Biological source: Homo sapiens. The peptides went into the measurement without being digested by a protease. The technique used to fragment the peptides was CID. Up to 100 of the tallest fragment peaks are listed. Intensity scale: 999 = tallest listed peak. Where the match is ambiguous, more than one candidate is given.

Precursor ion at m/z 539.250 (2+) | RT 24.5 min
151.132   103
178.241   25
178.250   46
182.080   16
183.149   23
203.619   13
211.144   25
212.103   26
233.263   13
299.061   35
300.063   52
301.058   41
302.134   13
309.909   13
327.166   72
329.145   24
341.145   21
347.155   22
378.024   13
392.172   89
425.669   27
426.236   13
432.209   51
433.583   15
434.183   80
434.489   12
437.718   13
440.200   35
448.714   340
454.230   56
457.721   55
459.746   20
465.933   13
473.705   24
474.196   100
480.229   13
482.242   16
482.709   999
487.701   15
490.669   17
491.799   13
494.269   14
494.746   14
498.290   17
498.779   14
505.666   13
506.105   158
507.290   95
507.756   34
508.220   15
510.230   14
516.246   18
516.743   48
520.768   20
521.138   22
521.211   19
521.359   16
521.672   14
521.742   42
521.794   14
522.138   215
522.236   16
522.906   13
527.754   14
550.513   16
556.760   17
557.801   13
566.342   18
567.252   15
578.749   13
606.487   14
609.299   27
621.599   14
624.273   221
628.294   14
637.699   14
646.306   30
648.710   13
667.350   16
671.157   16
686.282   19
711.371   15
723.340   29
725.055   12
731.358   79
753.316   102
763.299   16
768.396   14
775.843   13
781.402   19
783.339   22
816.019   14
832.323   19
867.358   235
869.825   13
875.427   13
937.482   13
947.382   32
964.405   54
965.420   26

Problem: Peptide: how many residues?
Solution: A total of 9 residues.

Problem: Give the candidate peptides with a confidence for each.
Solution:
#1 LPNEGRNDY, probability 99%

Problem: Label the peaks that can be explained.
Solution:
182.080	y1+
183.149	a2+
211.144	b2+
212.103	internal PN
341.145	internal PNE
425.669	y7-NH3++
426.236	a4+
434.183	y7++
440.200	b8-NH3++
448.714	b8++
454.230	b4+
473.705	y8-H2O++
474.196	y8-NH3++
482.709	y8++
567.252	y4+
624.273	y5+
667.350	b6+
753.316	y6+
781.402	b7+
867.358	y7+
947.382	y8-NH3+
964.405	y8+

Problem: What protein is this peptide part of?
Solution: Engulfment and cell motility protein 2 (ELMO2, Q96JJ3), residues 426 to 434.